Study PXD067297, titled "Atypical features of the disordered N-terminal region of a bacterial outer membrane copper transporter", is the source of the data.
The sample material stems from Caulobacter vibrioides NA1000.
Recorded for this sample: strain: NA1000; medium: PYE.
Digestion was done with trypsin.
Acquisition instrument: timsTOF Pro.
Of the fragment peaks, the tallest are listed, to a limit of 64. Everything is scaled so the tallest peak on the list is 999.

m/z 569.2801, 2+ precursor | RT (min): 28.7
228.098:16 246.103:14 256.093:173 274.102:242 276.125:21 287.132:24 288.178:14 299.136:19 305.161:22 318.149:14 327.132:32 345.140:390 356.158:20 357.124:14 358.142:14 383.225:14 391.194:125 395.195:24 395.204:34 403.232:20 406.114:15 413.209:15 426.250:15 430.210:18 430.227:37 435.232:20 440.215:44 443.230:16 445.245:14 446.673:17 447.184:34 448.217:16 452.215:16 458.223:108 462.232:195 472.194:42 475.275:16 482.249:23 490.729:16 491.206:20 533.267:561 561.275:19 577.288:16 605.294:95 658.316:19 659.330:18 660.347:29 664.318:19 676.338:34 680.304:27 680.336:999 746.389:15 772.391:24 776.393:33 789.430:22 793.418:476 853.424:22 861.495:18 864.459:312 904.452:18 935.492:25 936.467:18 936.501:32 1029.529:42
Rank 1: DSAALFAASER (prob. 99%)
Elemental formula: C48H76N14O18
Mass error: -0.5 ppm
Cleavages seen: 7 of 10
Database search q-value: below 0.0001
From protein: Amidase family protein (CCNA_01384, A0A0H3C7T1)
Order taken from the database: D1-S2, S9-R11
Ions assigned:
228.098 16 none
246.103 14 none
256.093 173 b3-H2O
274.102 242 b3
276.125 21 none
287.132 24 y2-NH3
288.178 14 none
299.136 19 none
305.161 22 none
318.149 14 none
327.132 32 b4-H2O
345.140 390 b4
356.158 20 none
357.124 14 none
358.142 14 none
383.225 14 none
391.194 125 y3
395.195 24 none
395.204 34 none
403.232 20 int AALF
406.114 15 none
413.209 15 none
426.250 15 none
430.210 18 none
430.227 37 a5
435.232 20 none
440.215 44 b5-H2O
443.230 16 none
445.245 14 none
446.673 17 none
447.184 34 none
448.217 16 none
452.215 16 none
458.223 108 b5
462.232 195 y4
472.194 42 none
475.275 16 none
482.249 23 none
490.729 16 none
491.206 20 none
533.267 561 y5
561.275 19 none
577.288 16 none
605.294 95 b6
658.316 19 b7-H2O
659.330 18 none
660.347 29 none
664.318 19 none
676.338 34 b7
680.304 27 none
680.336 999 y6
746.389 15 none
772.391 24 none
776.393 33 y7-NH3
789.430 22 none
793.418 476 y7
853.424 22 none
861.495 18 none
864.459 312 y8
904.452 18 none
935.492 25 y9
936.467 18 none
936.501 32 none
1029.529 42 none